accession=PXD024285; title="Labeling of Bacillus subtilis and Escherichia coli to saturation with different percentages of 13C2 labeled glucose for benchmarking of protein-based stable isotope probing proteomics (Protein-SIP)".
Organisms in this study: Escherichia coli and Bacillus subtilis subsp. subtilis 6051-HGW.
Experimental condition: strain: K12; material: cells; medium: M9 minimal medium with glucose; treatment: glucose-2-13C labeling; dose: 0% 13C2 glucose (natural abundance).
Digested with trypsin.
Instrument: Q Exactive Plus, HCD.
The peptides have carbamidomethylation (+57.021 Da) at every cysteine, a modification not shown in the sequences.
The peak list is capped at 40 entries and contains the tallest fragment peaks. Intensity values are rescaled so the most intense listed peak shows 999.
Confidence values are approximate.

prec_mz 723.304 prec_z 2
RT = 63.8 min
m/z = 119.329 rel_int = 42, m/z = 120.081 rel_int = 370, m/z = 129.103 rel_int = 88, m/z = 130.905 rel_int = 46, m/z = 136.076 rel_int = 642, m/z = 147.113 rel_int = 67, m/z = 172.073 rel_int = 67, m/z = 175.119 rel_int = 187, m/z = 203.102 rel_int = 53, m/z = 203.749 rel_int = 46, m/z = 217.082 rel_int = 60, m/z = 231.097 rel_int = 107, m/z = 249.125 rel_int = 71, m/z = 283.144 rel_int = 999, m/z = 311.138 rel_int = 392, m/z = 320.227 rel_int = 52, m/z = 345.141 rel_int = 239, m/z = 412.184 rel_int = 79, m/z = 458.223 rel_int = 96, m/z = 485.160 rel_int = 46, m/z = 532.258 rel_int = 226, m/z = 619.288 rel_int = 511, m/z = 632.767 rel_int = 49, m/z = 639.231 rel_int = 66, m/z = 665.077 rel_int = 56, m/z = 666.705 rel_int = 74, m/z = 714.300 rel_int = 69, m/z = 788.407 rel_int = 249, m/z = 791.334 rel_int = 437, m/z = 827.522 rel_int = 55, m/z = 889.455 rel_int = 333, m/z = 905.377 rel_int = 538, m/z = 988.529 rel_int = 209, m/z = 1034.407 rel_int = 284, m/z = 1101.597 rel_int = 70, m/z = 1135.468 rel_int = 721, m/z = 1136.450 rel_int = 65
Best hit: YFTENGDSPMER - 99%
Elemental formula: C61H88N16O23S | Calculated monoisotopic mass: 1444.5929 Da | Cleavages seen: 7 of 11 | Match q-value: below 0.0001 | Protein match: Poly(A) polymerase I (pcnB, P0ABF3) | Organism: Escherichia coli | Observed mass: 1444.593 Da
Fragment matches:
- 175.119: y1
- 532.258: y4
- 619.288: y5
- 791.334: y7
- 905.377: y8
- 1034.407: y9
- 1135.468: y10
- 311.138: b2
- 412.184: b3
- 632.767: y11-H2O++
- 283.144: a2
- 714.300: parent-H2O++
- 172.073: int NG
- 203.102: int TE-CO
- 231.097: int TE
- 249.125: int FT
- 345.141: int TEN
- 120.081: imm F
- 136.076: imm Y